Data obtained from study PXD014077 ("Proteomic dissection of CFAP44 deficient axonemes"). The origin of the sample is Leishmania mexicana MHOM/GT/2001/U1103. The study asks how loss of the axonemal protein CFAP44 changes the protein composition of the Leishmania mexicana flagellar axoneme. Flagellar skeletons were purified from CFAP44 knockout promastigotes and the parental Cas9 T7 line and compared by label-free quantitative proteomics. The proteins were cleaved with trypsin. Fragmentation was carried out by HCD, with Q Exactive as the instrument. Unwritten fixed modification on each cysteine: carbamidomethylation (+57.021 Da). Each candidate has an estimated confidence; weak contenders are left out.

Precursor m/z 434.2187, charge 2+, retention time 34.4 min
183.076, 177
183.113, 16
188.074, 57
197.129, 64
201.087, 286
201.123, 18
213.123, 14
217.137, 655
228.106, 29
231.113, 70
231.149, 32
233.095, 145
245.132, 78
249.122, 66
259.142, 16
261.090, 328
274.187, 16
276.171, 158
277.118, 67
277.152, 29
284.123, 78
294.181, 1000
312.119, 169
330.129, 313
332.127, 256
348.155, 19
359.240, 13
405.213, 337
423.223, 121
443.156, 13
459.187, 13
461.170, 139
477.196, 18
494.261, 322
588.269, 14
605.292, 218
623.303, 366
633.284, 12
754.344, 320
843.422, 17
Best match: LMEAEFK - 99%
Molecular formula: C39H62N8O12S
Share of listed intensity explained: 92%
Cleavages seen: 5 of 6
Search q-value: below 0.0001
Taxon: Leishmania mexicana
Precursor neutral mass: 866.423 Da
Order not shown by the fragments: F6-K7
Matched peaks:
183.076, 177 internal EA-H2O
183.113, 16 ?
188.074, 57 ?
197.129, 64 ?
201.087, 286 internal EA
201.123, 18 ?
213.123, 14 ?
217.137, 655 a2
228.106, 29 ?
231.113, 70 ?
231.149, 32 ?
233.095, 145 internal ME-CO
245.132, 78 b2
249.122, 66 internal EF-CO
259.142, 16 ?
261.090, 328 internal ME
274.187, 16 ?
276.171, 158 y2-H2O
277.118, 67 internal EF
277.152, 29 y2-NH3
284.123, 78 ?
294.181, 1000 y2
312.119, 169 internal EAE-H2O
330.129, 313 internal EAE
332.127, 256 internal MEA
348.155, 19 internal AEF
359.240, 13 ?
405.213, 337 y3-H2O
423.223, 121 y3
443.156, 13 ?
459.187, 13 ?
461.170, 139 internal MEAE
477.196, 18 internal EAEF
494.261, 322 y4
588.269, 14 ?
605.292, 218 y5-H2O
623.303, 366 y5
633.284, 12 ?
754.344, 320 y6
843.422, 17 ?